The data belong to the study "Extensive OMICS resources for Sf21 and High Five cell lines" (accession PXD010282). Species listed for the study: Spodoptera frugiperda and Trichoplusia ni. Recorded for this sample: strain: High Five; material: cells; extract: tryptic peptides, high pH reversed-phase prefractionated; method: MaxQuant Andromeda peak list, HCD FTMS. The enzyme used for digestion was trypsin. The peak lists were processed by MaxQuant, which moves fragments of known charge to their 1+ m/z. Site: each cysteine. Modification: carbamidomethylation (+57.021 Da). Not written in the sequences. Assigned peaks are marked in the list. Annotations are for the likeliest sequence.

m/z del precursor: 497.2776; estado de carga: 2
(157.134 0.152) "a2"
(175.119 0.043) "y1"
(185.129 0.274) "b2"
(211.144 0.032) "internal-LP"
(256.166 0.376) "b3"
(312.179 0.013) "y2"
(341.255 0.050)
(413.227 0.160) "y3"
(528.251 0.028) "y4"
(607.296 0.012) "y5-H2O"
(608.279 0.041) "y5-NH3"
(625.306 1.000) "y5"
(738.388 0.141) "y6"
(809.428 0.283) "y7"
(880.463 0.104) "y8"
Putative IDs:
- LAALPDTHR (99%)
Calculated monoisotopic mass: 992.5403 Da; Intensity explained: 98%; Species: Trichoplusia ni; Measured neutral mass: 992.541 Da